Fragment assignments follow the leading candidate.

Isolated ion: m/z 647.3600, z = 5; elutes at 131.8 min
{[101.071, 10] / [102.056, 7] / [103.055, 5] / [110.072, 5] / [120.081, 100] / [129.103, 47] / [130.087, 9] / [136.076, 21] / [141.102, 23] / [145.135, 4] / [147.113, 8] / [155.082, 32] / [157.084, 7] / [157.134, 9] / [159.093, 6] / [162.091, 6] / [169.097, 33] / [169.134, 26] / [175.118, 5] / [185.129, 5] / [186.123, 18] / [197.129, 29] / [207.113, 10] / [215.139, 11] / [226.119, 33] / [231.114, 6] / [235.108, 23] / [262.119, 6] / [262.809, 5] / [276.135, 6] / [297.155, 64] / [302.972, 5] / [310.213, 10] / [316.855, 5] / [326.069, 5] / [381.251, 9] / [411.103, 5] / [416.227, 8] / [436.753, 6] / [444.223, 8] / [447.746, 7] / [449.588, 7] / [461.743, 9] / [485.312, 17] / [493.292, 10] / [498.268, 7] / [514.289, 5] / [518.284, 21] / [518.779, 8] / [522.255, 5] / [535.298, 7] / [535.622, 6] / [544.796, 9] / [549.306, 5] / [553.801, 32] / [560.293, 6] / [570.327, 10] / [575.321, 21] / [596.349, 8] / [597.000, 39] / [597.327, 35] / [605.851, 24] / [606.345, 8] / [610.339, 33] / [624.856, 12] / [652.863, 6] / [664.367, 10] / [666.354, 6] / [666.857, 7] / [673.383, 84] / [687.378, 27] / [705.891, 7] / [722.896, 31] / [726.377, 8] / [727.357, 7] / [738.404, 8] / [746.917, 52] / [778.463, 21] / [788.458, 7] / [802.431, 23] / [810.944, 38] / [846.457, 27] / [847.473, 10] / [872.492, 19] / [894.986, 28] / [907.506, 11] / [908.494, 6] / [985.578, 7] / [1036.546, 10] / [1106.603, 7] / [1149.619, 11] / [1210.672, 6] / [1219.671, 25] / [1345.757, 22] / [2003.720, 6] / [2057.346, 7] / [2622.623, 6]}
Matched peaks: {"y1 +K": 147.113, "y4 +PLQ": 485.312, "y6 +HR": 778.463, "y7 +E": 907.506, "y8 +E": 1036.546, "y8(2+)": 518.779, "y9 +L": 1149.619, "y9(2+)": 575.321, "y10(2+) +V": 624.856, "y11 +P": 1345.757, "y11(2+)": 673.383, "y12(2+) +F": 746.917, "y13(2+) +Q": 810.944, "y14(2+) +A": 846.457, "y15(2+) +P": 894.986, "y15(3+)": 597.000, "b2 +FS": 235.108, "b8(2+)": 461.743, "b9(2+) +L": 518.284, "b10 +A": 1106.603, "b10(2+)": 553.801, "b11 +L": 1219.671, "b11(2+)": 610.339, "b13(2+) +PG": 687.378, "b14(2+) +A": 722.896, "y1-H2O": 129.103, "y1-NH3": 130.087, "y11-H2O(2+)": 664.367, "y12-NH3(2+)": 738.404, "y13-NH3(2+)": 802.431, "b10-H2O(2+)": 544.796, "a2": 207.113, "int. AP-CO": 141.102, "int. PG": 155.082, "int. LA-CO": 157.134, "int. AP": 169.097, "int. PV-CO": 169.134, "int. LA": 185.129, "int. PV": 197.129, "int. PGA": 226.119, "int. QF": 276.135, "int. PAQ": 297.155, "int. PVL": 310.213, "int. PVLA": 381.251, "int. PAQF": 444.223, "imm. Q": 101.071, "imm. E": 102.056, "imm. H": 110.072, "imm. F": 120.081}
Proposed peptide: FSPKEHPVLALPGAPAQFPVLEEHRPLQK
Confidence: secure
Modified residues: none
Elemental formula: C151H234N40O39
Calculated mass: 3231.7557 Da
Precursor mass error: +2.4 ppm
Intensity explained: 74%
Bond coverage: 18 of 28
Order not shown by the fragments: F1-S2, P3-V8, P12-G13, H24-R25, P26-Q28

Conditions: Taxon: Homo sapiens. Sample details: material: peripheral blood mononuclear cells; treatment: inflammatory stimulation plus dexamethasone; extract: cytoplasmic proteins. The digesting enzyme was trypsin. How were the ions fragmented? By HCD.